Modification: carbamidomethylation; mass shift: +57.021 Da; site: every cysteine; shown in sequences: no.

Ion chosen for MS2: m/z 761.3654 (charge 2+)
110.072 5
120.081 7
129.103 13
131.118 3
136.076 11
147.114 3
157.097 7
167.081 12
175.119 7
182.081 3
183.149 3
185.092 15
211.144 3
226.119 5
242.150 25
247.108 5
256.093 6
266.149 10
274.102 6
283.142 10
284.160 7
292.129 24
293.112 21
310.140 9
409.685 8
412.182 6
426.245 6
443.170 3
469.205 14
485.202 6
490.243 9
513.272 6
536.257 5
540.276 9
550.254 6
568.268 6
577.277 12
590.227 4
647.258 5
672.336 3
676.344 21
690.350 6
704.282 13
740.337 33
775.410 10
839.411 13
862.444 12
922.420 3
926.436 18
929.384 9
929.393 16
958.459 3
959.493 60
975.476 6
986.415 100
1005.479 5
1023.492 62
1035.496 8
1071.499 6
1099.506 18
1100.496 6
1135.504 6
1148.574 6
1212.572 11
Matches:
* M(ox)SHAFGGPQGLLQY (very high, 98%)
Modified residues: oxidation on M1
Formula: C68H100N18O20S
Monoisotopic mass: 1520.7082 Da
Precursor error: +5.3 ppm
Bond coverage: 8 of 13
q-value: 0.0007
Protein match: Band 7 domain-containing protein (SMACR_07504, A0A8S8ZGI3)
Protein positions: 452-465
Species: Sordaria macrospora
Precursor neutral mass: 1520.716 Da
Termini: one end was not made by the enzyme
Peak annotations:
110.072 5 Imm-H
120.081 7 Imm-F
129.103 13 none
131.118 3 none
136.076 11 Imm-Y
147.114 3 none
157.097 7 none
167.081 12 none
175.119 7 none
182.081 3 y1
183.149 3 none
185.092 15 none
211.144 3 none
226.119 5 none
242.150 25 none
247.108 5 none
256.093 6 none
266.149 10 none
274.102 6 none
283.142 10 int. GPQ
284.160 7 none
292.129 24 y2-H2O
293.112 21 y2-NH3
310.140 9 y2
409.685 8 none
412.182 6 none
426.245 6 none
443.170 3 b4
469.205 14 none
485.202 6 b10-NH3++
490.243 9 none
513.272 6 none
536.257 5 none
540.276 9 none
550.254 6 b11++
568.268 6 none
577.277 12 none
590.227 4 none
647.258 5 b6
672.336 3 none
676.344 21 none
690.350 6 none
704.282 13 b7
740.337 33 none
775.410 10 none
839.411 13 none
862.444 12 none
922.420 3 b10-CH4SO
926.436 18 none
929.384 9 none
929.393 16 b9
958.459 3 none
959.493 60 none
975.476 6 none
986.415 100 b10
1005.479 5 none
1023.492 62 none
1035.496 8 b11-CH4SO
1071.499 6 a11
1099.506 18 b11
1100.496 6 none
1135.504 6 none
1148.574 6 none
1212.572 11 b12

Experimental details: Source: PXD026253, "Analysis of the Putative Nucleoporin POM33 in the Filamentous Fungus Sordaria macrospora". Source organism: Sordaria macrospora. Conditions of this sample: material: mycelium; medium: biomalt maize medium (BMM), liquid; time: 3 days growth; extract: anti-TagRFP-T pulldown, in-gel tryptic digest. The proteins were cleaved with trypsin. Acquisition instrument: Q Exactive HF. Processing: isotope clusters collapsed and converted to charge 1; other peaks left as measured.